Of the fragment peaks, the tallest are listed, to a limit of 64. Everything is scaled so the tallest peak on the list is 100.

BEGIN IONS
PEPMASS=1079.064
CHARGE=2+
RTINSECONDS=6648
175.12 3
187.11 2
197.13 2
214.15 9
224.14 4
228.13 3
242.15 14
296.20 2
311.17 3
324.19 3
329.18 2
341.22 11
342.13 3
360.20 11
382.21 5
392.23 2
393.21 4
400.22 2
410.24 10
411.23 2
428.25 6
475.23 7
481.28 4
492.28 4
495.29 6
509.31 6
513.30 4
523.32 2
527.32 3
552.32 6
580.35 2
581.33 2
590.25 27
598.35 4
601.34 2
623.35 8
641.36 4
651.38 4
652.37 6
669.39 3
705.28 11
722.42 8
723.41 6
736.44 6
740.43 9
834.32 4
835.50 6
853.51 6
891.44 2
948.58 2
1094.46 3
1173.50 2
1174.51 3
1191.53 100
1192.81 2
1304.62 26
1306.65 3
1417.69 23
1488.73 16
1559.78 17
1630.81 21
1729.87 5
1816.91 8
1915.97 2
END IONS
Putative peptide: QLVSVAAALIPFLEN[Deamidated]DDANR [99%]
Mods: deamidation on N15
Calculated mass: 2156.1113 Da
Matched intensity: 85%
Bonds covered: 16 of 19
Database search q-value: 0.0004
Protein's organism: Paracoccus denitrificans
Precursor neutral mass: 2156.113 Da
Fragment matches:
| m/z | ion |
|---|---|
| 175.12 | y1+ |
| 187.11 | int(VS) |
| 214.15 | a2+ |
| 224.14 | b2-H2O+ |
| 242.15 | b2+ |
| 324.19 | b3-NH3+ |
| 329.18 | int(SVAA) |
| 341.22 | b3+ |
| 360.20 | y3+ |
| 410.24 | b4-H2O+ |
| 411.23 | b4-NH3+ |
| 428.25 | b4+ |
| 475.23 | y4+ |
| 509.31 | b5-H2O+ |
| 527.32 | b5+ |
| 580.35 | b6-H2O+ |
| 581.33 | b6-NH3+ |
| 590.25 | y5+ |
| 598.35 | b6+ |
| 651.38 | b7-H2O+ |
| 652.37 | b7-NH3+ |
| 669.39 | b7+ |
| 705.28 | y6+ |
| 722.42 | b8-H2O+ |
| 723.41 | b8-NH3+ |
| 740.43 | b8+ |
| 834.32 | y7+ |
| 835.50 | b9-H2O+ |
| 853.51 | b9+ |
| 948.58 | b10-H2O+ |
| 1094.46 | y9+ |
| 1173.50 | y10-H2O+ |
| 1174.51 | y10-NH3+ |
| 1191.53 | y10+ |
| 1304.62 | y11+ |
| 1417.69 | y12+ |
| 1488.73 | y13+ |
| 1559.78 | y14+ |
| 1630.81 | y15+ |
| 1729.87 | y16+ |
| 1816.91 | y17+ |
| 1915.97 | y18+ |

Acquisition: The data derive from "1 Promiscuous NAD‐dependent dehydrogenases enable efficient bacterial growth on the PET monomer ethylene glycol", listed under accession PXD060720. The sample analysed here came from Paracoccus denitrificans SD1. Sample details: material: cells. For digestion, trypsin was used. The spectra come from Orbitrap Exploris 480, and fragmentation was by HCD.